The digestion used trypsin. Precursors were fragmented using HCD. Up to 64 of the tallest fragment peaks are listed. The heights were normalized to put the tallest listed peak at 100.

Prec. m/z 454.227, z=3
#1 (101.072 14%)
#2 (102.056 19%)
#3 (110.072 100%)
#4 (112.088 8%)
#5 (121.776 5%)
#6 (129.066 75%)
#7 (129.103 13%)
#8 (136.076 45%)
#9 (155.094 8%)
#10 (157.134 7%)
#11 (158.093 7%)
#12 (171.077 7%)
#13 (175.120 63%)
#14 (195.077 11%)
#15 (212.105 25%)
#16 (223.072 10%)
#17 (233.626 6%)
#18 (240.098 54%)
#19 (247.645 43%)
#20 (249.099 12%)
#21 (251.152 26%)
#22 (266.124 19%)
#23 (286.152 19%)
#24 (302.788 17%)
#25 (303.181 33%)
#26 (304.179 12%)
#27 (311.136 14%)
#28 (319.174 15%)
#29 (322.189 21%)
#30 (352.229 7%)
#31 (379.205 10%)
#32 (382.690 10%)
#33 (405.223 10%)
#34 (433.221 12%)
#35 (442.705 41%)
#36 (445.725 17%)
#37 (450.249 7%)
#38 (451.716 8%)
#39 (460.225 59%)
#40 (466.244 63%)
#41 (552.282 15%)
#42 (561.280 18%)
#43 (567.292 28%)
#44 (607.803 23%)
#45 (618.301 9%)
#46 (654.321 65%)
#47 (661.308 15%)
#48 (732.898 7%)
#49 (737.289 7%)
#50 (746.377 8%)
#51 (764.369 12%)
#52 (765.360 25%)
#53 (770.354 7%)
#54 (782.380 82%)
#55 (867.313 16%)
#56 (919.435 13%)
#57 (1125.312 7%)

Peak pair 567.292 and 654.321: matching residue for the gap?
Gap 87.029: serine (S), residue mass 87.032.

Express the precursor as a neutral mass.
That works out to 1359.659 Da: (m/z − 1.00728) × 3.

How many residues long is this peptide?
It has 11 residues.

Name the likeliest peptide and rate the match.
EQALHQSTYQR (prob. 0.99)

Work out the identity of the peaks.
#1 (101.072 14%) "Q immonium"
#2 (102.056 19%) "a1"
#3 (110.072 100%) "H immonium"
#4 (112.088 8%) "R-NH3 immonium"
#5 (121.776 5%) "n/a"
#6 (129.066 75%) "n/a"
#7 (129.103 13%) "n/a"
#8 (136.076 45%) "Y immonium"
#9 (155.094 8%) "n/a"
#10 (157.134 7%) "n/a"
#11 (158.093 7%) "y1-NH3"
#12 (171.077 7%) "n/a"
#13 (175.120 63%) "y1"
#14 (195.077 11%) "n/a"
#15 (212.105 25%) "n/a"
#16 (223.072 10%) "n/a"
#17 (233.626 6%) "y3²⁺"
#18 (240.098 54%) "b2-H2O"
#19 (247.645 43%) "n/a"
#20 (249.099 12%) "n/a"
#21 (251.152 26%) "LH internal"
#22 (266.124 19%) "HQ internal"
#23 (286.152 19%) "y2-NH3"
#24 (302.788 17%) "n/a"
#25 (303.181 33%) "y2"
#26 (304.179 12%) "n/a"
#27 (311.136 14%) "b3-H2O"
#28 (319.174 15%) "n/a"
#29 (322.189 21%) "ALH internal"
#30 (352.229 7%) "n/a"
#31 (379.205 10%) "n/a"
#32 (382.690 10%) "y6-H2O²⁺"
#33 (405.223 10%) "n/a"
#34 (433.221 12%) "n/a"
#35 (442.705 41%) "n/a"
#36 (445.725 17%) "n/a"
#37 (450.249 7%) "QALH internal"
#38 (451.716 8%) "y7-NH3²⁺"
#39 (460.225 59%) "y7²⁺"
#40 (466.244 63%) "y3"
#41 (552.282 15%) "y9²⁺"
#42 (561.280 18%) "b5-H2O"
#43 (567.292 28%) "y4"
#44 (607.803 23%) "y10-NH3²⁺"
#45 (618.301 9%) "n/a"
#46 (654.321 65%) "y5"
#47 (661.308 15%) "n/a"
#48 (732.898 7%) "n/a"
#49 (737.289 7%) "n/a"
#50 (746.377 8%) "n/a"
#51 (764.369 12%) "y6-H2O"
#52 (765.360 25%) "y6-NH3"
#53 (770.354 7%) "n/a"
#54 (782.380 82%) "y6"
#55 (867.313 16%) "n/a"
#56 (919.435 13%) "y7"
#57 (1125.312 7%) "n/a"

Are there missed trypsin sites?
Zero.

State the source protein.
Solute carrier family 7 member 14 (Slc7a14, Q8BXR1, Mus musculus), residues 685 to 695; number of other genes with the same peptide: 1.

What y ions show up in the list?
y1, y2, y3, y4, y5, y6, y7 and y9.

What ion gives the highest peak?
Ion H immonium is the peak at m/z 110.072: the immonium ion of histidine.